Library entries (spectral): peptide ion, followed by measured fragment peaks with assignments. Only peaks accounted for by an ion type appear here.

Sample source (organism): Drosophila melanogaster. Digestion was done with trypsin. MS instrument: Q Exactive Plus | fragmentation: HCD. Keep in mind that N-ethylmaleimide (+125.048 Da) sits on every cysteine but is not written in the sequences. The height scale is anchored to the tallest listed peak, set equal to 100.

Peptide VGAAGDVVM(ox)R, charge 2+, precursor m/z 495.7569
72.082 100 (imm(V))
88.040 9 (imm(D))
115.087 9 (internal-AA-CO)
129.102 74 (a2)
143.082 10 (internal-AA)
157.097 44 (b2)
175.119 30 (y1)
200.103 9 (internal-GAA)
228.134 40 (b3)
421.222 12 (y3)
463.757 10 (prec-CH4SO++)
486.750 14 (prec-H2O++)
520.292 9 (y4)
628.341 18 (y6-CH4SO)
635.317 11 (y5)
692.340 39 (y6)
699.377 16 (y7-CH4SO)
763.375 22 (y7)
891.436 27 (y9)
How sure: 0.99

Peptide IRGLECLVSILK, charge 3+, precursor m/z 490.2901
102.055 19 (imm(E))
129.102 19 (y1-H2O)
130.086 15 (y1-NH3)
147.113 32 (y1)
173.128 10 (internal-SI-CO)
201.124 14 (internal-SI)
253.166 7 (b2-NH3)
260.197 53 (y2)
282.181 21 (internal-LVS-H2O)
285.174 9 (b5++)
300.192 15 (internal-LVS)
373.282 12 (y3)
399.203 20 (b6++)
412.303 12 (a4)
440.298 29 (b4)
460.313 94 (y4)
541.343 11 (a5)
559.382 100 (y5)
569.341 84 (b5)
672.466 38 (y6)
769.401 9 (a6)
797.397 73 (b6)
882.481 20 (a7)
900.522 16 (y7)
910.481 40 (b7)
How sure: 0.99

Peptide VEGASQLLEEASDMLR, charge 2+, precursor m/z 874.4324
175.119 13 (y1)
198.087 5 (internal-SQ-H2O)
201.124 20 (a2)
216.098 14 (internal-SQ)
229.118 24 (b2)
258.109 7 (internal-EGA)
286.140 36 (b3)
288.203 6 (y2)
329.182 19 (a4)
357.177 14 (b4)
419.244 16 (y3)
426.198 7 (b5-H2O)
534.270 8 (y4)
554.256 6 (b6-H2O)
572.268 9 (b6)
621.302 23 (y5)
667.341 7 (b7-H2O)
685.352 13 (b7)
692.340 33 (y6)
798.435 5 (b8)
821.382 42 (y7)
932.413 6 (y8-H2O)
950.425 83 (y8)
1063.509 100 (y9)
1176.594 56 (y10)
1287.628 6 (y11-NH3)
1304.649 19 (y11)
1391.685 37 (y12)
1519.743 16 (y14)
How sure: 0.99

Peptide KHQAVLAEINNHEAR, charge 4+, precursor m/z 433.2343
175.119 62 (y1)
233.131 26 (b4++)
246.156 36 (y2)
427.217 46 (y7++)
465.257 25 (b4)
527.258 100 (y9++)
564.326 26 (b5)
583.801 41 (y10++)
740.345 46 (y6)
How sure: 0.99

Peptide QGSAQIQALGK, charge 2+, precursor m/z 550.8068
84.045 12 (imm(Q-NH3))
84.081 12 (imm(K-NH3))
86.097 28 (imm(L/I))
101.071 21 (a1)
129.102 22 (y1-H2O)
147.113 17 (y1)
186.087 12 (b2)
204.134 43 (y2)
317.218 17 (y3)
327.129 15 (b4-NH3)
344.157 12 (b4)
388.255 21 (y4)
455.188 18 (b5-NH3)
499.288 10 (y5-NH3)
516.318 22 (y5)
541.801 100 (prec-H2O++)
629.402 39 (y6)
740.429 14 (y7-NH3)
757.458 18 (y7)
915.528 10 (y9)
How sure: 0.99

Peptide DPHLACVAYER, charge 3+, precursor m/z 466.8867
110.072 24 (imm(H))
136.076 59 (imm(Y))
175.119 46 (y1)
207.113 16 (internal-AY-CO)
235.107 9 (internal-AY)
235.119 13 (internal-PH)
269.634 8 (y4++)
304.162 28 (y2)
322.187 7 (internal-HLA)
332.135 8 (b3-H2O)
381.666 14 (b6++)
419.241 11 (internal-PHLA)
463.231 11 (b4)
534.267 24 (b5)
538.262 100 (y4)
637.332 14 (y5)
647.298 20 (internal-PHLAC)
746.364 6 (internal-PHLACV)
762.324 35 (b6)
861.390 11 (b7)
How sure: 0.99